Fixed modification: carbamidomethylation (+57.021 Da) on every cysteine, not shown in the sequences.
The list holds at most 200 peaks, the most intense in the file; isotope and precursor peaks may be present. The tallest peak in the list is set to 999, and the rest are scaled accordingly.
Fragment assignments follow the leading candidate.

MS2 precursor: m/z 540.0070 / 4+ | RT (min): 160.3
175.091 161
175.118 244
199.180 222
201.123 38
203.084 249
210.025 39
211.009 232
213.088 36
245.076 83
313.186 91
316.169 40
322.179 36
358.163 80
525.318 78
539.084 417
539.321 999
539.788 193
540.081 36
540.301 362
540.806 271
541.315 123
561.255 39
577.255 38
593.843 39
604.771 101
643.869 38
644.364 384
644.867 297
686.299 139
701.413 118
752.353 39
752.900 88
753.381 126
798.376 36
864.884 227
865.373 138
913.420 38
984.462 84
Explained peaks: 175.118 y1 +R; 798.376 y8; 913.420 y9 +D; 984.462 y10 +A; 561.255 y11 2+ +H; 604.771 y12 2+ +S; 686.299 y13 2+ +Y; 864.884 y16 2+ +DEL; 203.084 b2 +MA; 316.169 b3 +L; 175.091 a2; 245.076 internal-DE; 358.163 internal-IDE
Candidate sequences:
1. MALIDELYSHADSEGHAAAR: 0.99
Modified residues: none
Chemical formula: C91H141N27O32S
Mass error: +1.5 ppm
Explained intensity: 25%
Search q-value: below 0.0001
Source protein: Transcriptional regulator containing HTH domain (PP_0274, Q88R60)
Protein's organism: Pseudomonas putida
Stretches of unproven order: M1-A2, D5-L7, S13-A19

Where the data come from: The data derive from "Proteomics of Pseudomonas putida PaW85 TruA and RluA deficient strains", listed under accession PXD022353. Source species: Pseudomonas putida KT2440. Experimental condition: strain: PaW85 (KT2440 isogenic); material: whole cells; genotype: rluA deletion; medium: M9 glucose + casamino acids; time: mid-log phase. Proteolysis: trypsin. Which instrument? LTQ Orbitrap XL.